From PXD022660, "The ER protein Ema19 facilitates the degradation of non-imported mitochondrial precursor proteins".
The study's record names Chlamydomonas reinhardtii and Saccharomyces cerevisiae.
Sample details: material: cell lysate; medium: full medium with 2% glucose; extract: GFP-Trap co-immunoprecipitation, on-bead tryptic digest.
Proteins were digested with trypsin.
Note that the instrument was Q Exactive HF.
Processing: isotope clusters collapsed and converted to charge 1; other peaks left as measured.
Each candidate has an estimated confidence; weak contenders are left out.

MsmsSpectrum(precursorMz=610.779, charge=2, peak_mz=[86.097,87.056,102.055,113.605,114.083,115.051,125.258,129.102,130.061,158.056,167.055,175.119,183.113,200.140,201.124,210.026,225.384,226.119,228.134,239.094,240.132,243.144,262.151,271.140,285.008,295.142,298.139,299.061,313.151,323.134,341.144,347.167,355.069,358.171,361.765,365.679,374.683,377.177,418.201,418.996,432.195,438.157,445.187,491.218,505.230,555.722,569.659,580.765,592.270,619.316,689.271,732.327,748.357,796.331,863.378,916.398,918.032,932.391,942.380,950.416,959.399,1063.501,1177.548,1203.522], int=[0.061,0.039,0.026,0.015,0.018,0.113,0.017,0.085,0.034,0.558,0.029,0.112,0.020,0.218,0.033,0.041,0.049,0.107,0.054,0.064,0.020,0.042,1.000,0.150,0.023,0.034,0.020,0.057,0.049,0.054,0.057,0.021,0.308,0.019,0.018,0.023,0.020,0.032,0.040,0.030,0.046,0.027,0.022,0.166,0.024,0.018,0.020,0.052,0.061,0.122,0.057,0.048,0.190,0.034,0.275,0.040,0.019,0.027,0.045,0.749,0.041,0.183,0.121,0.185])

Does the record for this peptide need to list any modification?
Yes: carbamylation on the N-terminus.

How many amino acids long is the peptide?
Its length is 10 residues.

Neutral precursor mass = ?
1219.543 Da, which is the difference m/z − 1.00728 multiplied by 2.

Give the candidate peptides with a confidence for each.
[Carbamyl]-NLSDEKNDSR
Confidence: 0.90

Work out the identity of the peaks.
175.119: y1 +R
262.151: y2 +S
377.177: y3 +D
491.218: y4 +N
619.316: y5 +K
748.357: y6 +E
374.683: y6²⁺
863.378: y7 +D
432.195: y7²⁺
950.416: y8 +S
1063.501: y9 +L
158.056: b1 +[Carbamyl]-N
271.140: b2 +L
358.171: b3 +S
959.399: b8
341.144: b3-NH3
942.380: b8-NH3
130.061: a1
243.144: a2
183.113: LS-H2O internal
201.124: LS internal
86.097: immonium L/I
87.056: immonium N
102.055: immonium E

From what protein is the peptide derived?
Transposon Ty1-DR6 Gag polyprotein (TY1A-DR6, P0CX70, Saccharomyces cerevisiae), residues 363 to 372; number of other genes with the same peptide: 16.

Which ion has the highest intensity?
Ion y2 is the peak at m/z 262.151: the last 2 residues (SR), charge 1+.

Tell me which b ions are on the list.
b1, b2, b3 and b8.